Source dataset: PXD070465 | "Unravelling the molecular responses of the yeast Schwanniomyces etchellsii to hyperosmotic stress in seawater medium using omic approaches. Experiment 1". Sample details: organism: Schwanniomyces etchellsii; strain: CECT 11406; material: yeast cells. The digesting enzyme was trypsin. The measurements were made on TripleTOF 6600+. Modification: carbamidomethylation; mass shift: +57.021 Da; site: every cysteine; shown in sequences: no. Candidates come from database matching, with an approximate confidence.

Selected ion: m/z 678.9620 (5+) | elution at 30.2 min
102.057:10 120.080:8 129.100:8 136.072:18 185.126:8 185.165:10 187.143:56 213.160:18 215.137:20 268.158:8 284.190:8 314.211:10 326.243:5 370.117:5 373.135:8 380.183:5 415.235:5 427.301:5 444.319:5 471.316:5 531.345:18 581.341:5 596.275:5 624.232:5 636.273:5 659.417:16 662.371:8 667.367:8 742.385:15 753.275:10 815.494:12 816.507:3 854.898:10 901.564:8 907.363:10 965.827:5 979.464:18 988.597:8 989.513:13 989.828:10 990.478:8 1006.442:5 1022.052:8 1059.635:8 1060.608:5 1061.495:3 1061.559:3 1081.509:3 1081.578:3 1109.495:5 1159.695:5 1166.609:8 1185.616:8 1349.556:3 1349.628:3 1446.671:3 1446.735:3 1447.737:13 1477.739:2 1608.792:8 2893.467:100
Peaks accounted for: 2893.467 -> y25 | 102.057 -> imm. E | 314.211 -> b3 | 901.564 -> y8 | 988.597 -> y9 | 1059.635 -> y10 | 1166.609 -> b20^2 | 427.301 -> b4
What it could be:
#1 TLVIAPYYTTHEQLSEEEKVASGVTKDLIR (60%)